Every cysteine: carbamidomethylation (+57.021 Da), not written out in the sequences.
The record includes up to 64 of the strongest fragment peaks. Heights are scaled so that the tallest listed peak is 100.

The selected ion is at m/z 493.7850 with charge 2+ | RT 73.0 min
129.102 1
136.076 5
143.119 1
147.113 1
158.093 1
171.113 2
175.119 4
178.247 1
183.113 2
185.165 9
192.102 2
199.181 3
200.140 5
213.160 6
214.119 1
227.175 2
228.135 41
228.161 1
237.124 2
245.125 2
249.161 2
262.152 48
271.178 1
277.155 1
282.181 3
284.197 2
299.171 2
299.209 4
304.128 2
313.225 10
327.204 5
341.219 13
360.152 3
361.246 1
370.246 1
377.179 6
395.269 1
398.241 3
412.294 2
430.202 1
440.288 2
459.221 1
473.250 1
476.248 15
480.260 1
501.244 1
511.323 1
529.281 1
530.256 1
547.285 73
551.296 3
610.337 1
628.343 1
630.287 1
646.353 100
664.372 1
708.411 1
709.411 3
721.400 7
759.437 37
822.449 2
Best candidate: GGIIVAVDSR
Chance of being right: 99%
Other possibilities: none found
PTMs: none; Monoisotopic mass: 985.5556 Da; Precursor mass error: -0.2 ppm; Explained intensity: 85%; Backbone bonds with an ion: 7 of 9; From protein: Proteasome subunit pbs-5 (pbs-5, Q9XUV0); Observed mass: 985.555 Da; Stretches of unproven order: G1-I3
What each peak is: 143.119 = internal-GI-CO, 158.093 = y1-NH3, 171.113 = internal-GI, 175.119 = y1, 185.165 = internal-IV-CO, 199.181 = internal-II-CO, 200.140 = a3, 213.160 = internal-IV, 227.175 = internal-II, 228.135 = b3, 245.125 = y2-NH3, 262.152 = y2, 284.197 = internal-GII, 313.225 = a4, 341.219 = b4, 360.152 = y3-NH3, 377.179 = y3, 412.294 = a5, 440.288 = b5, 459.221 = y4-NH3, 476.248 = y4, 511.323 = b6, 530.256 = y5-NH3, 547.285 = y5, 628.343 = y6-H2O, 646.353 = y6, 759.437 = y7

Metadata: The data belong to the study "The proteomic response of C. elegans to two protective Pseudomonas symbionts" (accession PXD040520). The sample originates from Caenorhabditis elegans. The study asks how two protective Pseudomonas isolates from the natural C. elegans microbiota change the host proteome. Wild-type worms were raised on peptone-free medium plates with lawns of P. lurida MYb11, P. fluorescens MYb115 or the control E. coli OP50, and were harvested as young adults, with four biological replicates per diet. Recorded for this sample: material: whole body; genotype: wild type; treatment: Escherichia coli OP50 (control); time: 12 h post L4 (young adult); medium: peptone-free medium plates. The peptides result from digestion with trypsin. Spectra from Orbitrap Fusion Lumos, fragmentation method HCD.